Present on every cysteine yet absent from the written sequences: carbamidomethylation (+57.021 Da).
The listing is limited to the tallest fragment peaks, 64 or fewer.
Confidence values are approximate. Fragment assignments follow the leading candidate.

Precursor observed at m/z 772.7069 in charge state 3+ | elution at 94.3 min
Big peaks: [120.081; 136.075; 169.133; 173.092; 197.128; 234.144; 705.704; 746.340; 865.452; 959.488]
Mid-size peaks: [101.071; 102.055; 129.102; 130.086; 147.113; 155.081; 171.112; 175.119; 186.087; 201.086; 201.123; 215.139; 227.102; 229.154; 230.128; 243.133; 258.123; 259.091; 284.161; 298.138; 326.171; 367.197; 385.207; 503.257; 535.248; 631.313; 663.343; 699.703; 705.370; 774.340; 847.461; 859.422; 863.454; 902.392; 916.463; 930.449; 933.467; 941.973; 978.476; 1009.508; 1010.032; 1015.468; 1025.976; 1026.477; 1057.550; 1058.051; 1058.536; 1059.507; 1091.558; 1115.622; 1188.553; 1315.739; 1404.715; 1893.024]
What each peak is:
y1	175.119
y4	503.257
y5	631.313
y6	746.340
y7	859.422
y8	930.449
y9	1059.507
y10	1188.553
b2	258.123
b7	774.340
b8	902.392
b9	1015.468
a2	230.128
Imm-Q	101.071
Imm-E	102.055
Best match: AWQSSDVQILEEALDQAQER (almost certain)
Molecular formula: C98H154N28O37
Monoisotopic mass: 2315.1030 Da
Mass error: -1.8 ppm
Share of listed intensity explained: 21%
Bond coverage: 12 of 19
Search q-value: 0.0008
Observed mass: 2315.099 Da
Order taken from the database: A1-W2, Q3-V7, A17-E19

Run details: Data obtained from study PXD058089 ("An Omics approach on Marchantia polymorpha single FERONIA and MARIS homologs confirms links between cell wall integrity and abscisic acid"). The specimen is from Marchantia polymorpha. Recorded for this sample: run type: fraction series; material: thallus with rhizoids; pooled conditions: Tak-1, Tak-2, Mpfer-1, Mpmri-1; extract: strong cation exchange fractionation; fraction: SCX fraction 7. The proteins were cleaved with trypsin. The spectra come from Q Exactive Plus, and fragmentation was by HCD.